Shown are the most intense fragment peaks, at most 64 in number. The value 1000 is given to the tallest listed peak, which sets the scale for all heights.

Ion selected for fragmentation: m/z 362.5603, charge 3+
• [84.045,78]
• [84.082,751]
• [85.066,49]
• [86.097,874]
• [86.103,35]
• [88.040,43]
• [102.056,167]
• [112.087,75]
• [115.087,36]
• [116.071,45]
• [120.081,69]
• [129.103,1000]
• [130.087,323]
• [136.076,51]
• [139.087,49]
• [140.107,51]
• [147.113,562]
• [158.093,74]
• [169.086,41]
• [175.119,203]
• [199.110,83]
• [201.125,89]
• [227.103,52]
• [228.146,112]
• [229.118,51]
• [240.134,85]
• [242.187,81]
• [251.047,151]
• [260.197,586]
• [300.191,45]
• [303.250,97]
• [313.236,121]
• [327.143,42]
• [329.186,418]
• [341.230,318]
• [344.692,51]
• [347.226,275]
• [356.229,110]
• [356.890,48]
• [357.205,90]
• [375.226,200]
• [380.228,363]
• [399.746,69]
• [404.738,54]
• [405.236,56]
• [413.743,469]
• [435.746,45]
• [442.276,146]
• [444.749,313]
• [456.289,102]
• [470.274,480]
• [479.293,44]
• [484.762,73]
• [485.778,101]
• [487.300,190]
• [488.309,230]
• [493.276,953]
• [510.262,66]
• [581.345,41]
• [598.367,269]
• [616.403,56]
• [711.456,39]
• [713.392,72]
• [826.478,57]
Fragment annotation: 147.113 [y(1)+ +K] | 260.197 [y(2)+ +L] | 375.226 [y(3)+ +D] | 488.309 [y(4)+ +I] | 616.403 [y(5)+ +K] | 228.146 [b(2)+ +RA] | 341.230 [b(3)+ +L] | 470.274 [b(4)+ +E] | 598.367 [b(5)+ +K] | 711.456 [b(6)+ +I] | 356.229 [b(6)++] | 826.478 [b(7)+ +D] | 413.743 [b(7)++] | 129.103 [y(1)-H2O+] | 130.087 [y(1)-NH3+] | 242.187 [y(2)-H2O+] | 300.191 [y(5)-NH3++] | 581.345 [b(5)-NH3+] | 347.226 [b(6)-H2O++] | 404.738 [b(7)-H2O++] | 313.236 [a(3)+] | 442.276 [a(4)+] | 201.125 [internal-ID-CO] | 229.118 [internal-ID] | 84.045 [immonium E-H2O] | 84.082 [immonium K-NH3] | 86.097 [immonium L/I] | 88.040 [immonium D] | 102.056 [immonium E] | 112.087 [immonium R-NH3]
Top hit: RALEKIDLK (high, 99%)
Modified residues: none | Mass error: -1.3 ppm | Matched intensity: 64% | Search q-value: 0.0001 | Protein match: Large ribosomal subunit protein uL3 (RPL3, P39023) | Residues: 358-366 | Residues whose order the peaks leave open: R1-A2

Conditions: The sample under study is from Homo sapiens. Sample conditions: strain: U2OS; material: cells (histone gel bands from total extract). Protein digestion was performed with trypsin. The instrument in this experiment was Q Exactive HF; ions were fragmented by HCD.